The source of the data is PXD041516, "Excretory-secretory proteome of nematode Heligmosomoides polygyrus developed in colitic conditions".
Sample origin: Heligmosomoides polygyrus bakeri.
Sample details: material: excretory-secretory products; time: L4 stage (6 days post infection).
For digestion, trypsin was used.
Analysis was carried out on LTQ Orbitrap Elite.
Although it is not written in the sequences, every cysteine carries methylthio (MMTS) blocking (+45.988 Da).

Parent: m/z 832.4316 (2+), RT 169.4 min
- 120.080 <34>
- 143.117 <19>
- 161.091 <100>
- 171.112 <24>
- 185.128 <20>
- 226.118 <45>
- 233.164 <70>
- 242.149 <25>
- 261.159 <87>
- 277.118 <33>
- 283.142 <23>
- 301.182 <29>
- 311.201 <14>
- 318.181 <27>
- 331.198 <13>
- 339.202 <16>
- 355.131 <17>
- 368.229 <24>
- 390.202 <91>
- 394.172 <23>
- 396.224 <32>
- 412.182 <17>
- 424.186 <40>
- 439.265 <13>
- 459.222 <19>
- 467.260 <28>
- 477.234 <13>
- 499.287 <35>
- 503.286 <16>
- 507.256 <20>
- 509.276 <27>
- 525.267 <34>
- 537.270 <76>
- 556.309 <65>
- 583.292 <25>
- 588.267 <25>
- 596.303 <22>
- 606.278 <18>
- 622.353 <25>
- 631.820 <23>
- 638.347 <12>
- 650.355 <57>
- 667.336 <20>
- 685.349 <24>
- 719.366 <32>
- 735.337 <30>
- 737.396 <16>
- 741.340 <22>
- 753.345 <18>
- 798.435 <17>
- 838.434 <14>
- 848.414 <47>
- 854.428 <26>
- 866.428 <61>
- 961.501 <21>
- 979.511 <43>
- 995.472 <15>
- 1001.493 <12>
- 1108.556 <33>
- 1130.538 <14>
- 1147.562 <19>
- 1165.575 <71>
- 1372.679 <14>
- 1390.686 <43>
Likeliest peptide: IFEFLSEIEGPAGLAA, 99%
Matched intensity: 67%
Backbone bonds with an ion: 11 of 15
Protein: F-BAR domain-containing protein (HPBE_LOCUS9834, A0A3P7ZEG5)
Residues: 312-327
Organism: Heligmosomoides polygyrus
Measured neutral mass: 1662.849 Da
Cleavage: one end was not made by the enzyme
Order taken from the database: I1-F2, S6-E7, P11-A12
Marked peaks: 161.091 [y2] | 331.198 [y4] | 499.287 [y6] | 556.309 [y7] | 685.349 [y8] | 798.435 [y9] | 261.159 [b2] | 390.202 [b3] | 537.270 [b4] | 650.355 [b5] | 866.428 [b7] | 979.511 [b8] | 1108.556 [b9] | 1165.575 [b10] | 1390.686 [b13] | 667.336 [y8-H2O] | 848.414 [b7-H2O] | 961.501 [b8-H2O] | 1147.562 [b10-H2O] | 1372.679 [b13-H2O] | 233.164 [a2] | 509.276 [a4] | 838.434 [a7] | 143.117 [int. GL-CO] | 171.112 [int. GL] | 185.128 [int. LA] | 226.118 [int. GPA] | 242.149 [int. AGL] | 277.118 [int. FE] | 283.142 [int. GPAG] | 339.202 [int. PAGL] | 424.186 [int. FEF] | 477.234 [int. EFLS] | 120.080 [immonium F]